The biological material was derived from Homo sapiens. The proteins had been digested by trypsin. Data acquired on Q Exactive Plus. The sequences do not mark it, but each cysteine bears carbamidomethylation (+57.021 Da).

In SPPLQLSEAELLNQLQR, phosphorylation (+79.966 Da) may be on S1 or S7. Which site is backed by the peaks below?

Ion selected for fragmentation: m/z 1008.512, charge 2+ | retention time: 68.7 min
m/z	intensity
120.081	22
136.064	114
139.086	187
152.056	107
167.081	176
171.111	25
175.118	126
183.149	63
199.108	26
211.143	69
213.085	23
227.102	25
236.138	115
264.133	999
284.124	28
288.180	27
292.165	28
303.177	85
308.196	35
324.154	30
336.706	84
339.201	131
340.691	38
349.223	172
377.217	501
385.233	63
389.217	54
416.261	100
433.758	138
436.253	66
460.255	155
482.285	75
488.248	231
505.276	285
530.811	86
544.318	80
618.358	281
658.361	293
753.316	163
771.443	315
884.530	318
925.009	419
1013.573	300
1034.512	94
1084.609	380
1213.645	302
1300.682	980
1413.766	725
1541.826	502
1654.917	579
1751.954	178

S1 carries the modification: S[+79.9663]PPLQLSEAELLNQLQR. With the modification on S1 there is a fit to y11 at 1300.682, y12 at 1413.766 and y14 at 1654.917; with it on S7 there is not.

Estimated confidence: near certain, 99%
Peaks accounted for: {"y1": 175.118, "y2": 303.177, "y3": 416.261, "y4": 544.318, "y5": 658.361, "y6": 771.443, "y7": 884.530, "y8": 1013.573, "y9": 1084.609, "y10": 1213.645, "y11": 1300.682, "y12": 1413.766, "y13": 1541.826, "y14": 1654.917, "y15": 1751.954, "y16(2+)": 925.009, "b2-H3PO4": 167.081, "b3-H3PO4": 264.133, "b4-H3PO4": 377.217, "b5-H3PO4": 505.276, "b6-H3PO4": 618.358, "b10-H3PO4": 1034.512, "int PL-CO": 183.149, "int PL": 211.143, "int PPL": 308.196, "int PLQ": 339.201, "int PPLQ": 436.253}